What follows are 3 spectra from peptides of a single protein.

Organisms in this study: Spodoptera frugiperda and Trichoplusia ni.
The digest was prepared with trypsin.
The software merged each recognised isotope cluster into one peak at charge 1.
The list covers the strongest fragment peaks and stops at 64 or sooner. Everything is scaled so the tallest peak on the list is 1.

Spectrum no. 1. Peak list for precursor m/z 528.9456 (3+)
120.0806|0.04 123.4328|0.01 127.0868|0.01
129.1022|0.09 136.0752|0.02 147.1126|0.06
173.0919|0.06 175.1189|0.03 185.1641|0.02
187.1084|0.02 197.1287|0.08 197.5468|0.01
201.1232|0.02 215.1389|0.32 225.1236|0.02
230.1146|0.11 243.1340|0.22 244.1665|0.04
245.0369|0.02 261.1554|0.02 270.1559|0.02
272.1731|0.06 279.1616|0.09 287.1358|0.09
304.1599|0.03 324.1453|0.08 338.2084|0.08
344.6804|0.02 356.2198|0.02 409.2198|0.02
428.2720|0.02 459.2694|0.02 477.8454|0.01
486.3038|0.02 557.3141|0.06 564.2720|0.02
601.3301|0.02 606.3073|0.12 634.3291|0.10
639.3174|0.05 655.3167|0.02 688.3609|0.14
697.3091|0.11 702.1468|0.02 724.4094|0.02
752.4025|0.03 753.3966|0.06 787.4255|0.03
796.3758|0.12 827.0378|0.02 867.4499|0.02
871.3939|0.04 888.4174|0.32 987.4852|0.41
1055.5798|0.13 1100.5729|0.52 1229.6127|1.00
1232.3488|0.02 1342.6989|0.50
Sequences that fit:
1) ELIELVSEDERPR, 0.99
Annotation:
y1 175.1189
y2 272.1731
y3 428.2720
y4 557.3141
y4(2+) 279.1616
y7 888.4174
y8 987.4852
y9 1100.5729
y10 1229.6127
y11 1342.6989
b2 243.1340
b3 356.2198
y4-H2O(2+) 270.1559
y5-NH3 655.3167
y7-NH3 871.3939
y10-H2O(2+) 606.3073
b2-H2O 225.1236
b3-H2O 338.2084
a2 215.1389
int VS 187.1084

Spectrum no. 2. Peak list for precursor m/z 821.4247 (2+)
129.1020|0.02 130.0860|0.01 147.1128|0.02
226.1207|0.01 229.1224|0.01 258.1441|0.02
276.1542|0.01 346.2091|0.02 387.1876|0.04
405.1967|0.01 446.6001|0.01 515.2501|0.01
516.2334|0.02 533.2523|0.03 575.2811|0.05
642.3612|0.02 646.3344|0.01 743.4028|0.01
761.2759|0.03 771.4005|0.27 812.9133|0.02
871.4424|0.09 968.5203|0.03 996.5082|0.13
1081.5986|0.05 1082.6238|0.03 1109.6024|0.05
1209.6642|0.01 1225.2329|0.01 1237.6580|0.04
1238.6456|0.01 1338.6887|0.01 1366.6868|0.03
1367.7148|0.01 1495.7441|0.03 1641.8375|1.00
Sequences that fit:
1) VRDASLEPQIQEEK, 0.99
Annotation:
y1 147.1128
y2 276.1542
y3 405.1967
y4 533.2523
y5 646.3344
y7 871.4424
b6 642.3612
b7 771.4005
b9 996.5082
b10 1109.6024
b11 1237.6580
b12 1366.6868
b13 1495.7441
y1-H2O 129.1020
y1-NH3 130.0860
y2-H2O 258.1441
y3-H2O 387.1876
y4-H2O 515.2501
y4-NH3 516.2334
a7 743.4028
a10 1081.5986
a12 1338.6887
p-NH3(2+) 812.9133
p 1641.8375

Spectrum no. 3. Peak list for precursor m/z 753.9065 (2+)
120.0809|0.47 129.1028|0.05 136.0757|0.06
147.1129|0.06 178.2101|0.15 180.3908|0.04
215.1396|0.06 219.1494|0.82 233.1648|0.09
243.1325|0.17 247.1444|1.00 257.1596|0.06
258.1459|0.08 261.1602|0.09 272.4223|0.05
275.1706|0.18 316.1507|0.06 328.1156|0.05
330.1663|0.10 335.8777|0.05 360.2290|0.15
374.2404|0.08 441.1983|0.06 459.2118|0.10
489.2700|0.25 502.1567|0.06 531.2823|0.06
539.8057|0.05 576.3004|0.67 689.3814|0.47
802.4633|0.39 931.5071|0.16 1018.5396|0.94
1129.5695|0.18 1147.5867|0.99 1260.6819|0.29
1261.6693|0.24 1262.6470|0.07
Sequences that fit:
1) VFIESEIISDVQK, 0.99
Annotation:
y1 147.1129
y2 275.1706
y3 374.2404
y6 689.3814
y7 802.4633
y10 1147.5867
y11 1260.6819
b2 247.1444
b3 360.2290
b4 489.2700
b5 576.3004
b8 931.5071
b9 1018.5396
y1-H2O 129.1028
y2-H2O 257.1596
y2-NH3 258.1459
y10-H2O 1129.5695
a2 219.1494
int IE-CO 215.1396
int FI-CO 233.1648
int IE 243.1325
int FI 261.1602
int ISD 316.1507
int IES 330.1663
F immonium 120.0809

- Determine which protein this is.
  Nesprin-1-like isoform X1 (LOC113497210, A0A7E5VVT2, Trichoplusia ni).